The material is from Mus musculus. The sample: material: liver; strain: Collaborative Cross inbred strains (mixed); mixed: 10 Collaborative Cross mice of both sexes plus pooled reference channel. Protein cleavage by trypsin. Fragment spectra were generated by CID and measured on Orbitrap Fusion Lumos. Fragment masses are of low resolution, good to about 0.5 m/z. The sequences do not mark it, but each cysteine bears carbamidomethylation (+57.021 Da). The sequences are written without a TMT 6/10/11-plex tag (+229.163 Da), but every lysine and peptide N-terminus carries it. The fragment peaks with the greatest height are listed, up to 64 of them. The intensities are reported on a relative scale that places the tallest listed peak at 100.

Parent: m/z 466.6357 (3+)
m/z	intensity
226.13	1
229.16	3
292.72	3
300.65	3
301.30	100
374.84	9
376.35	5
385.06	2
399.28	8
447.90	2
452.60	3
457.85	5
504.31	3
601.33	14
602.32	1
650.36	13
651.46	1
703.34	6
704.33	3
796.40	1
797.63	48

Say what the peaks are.
376.35,y1
504.31,y2
601.33,y3
301.30,y3^2+
374.84,y4^2+
650.36,b4
797.63,b5
399.28,b5^2+
602.32,y3 13C
651.46,b4 13C

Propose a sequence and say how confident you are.
IPPLFPQK, probability 99%

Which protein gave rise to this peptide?
Cell cycle and apoptosis regulator protein 2 (Ccar2, Q8VDP4), residues 155 to 162.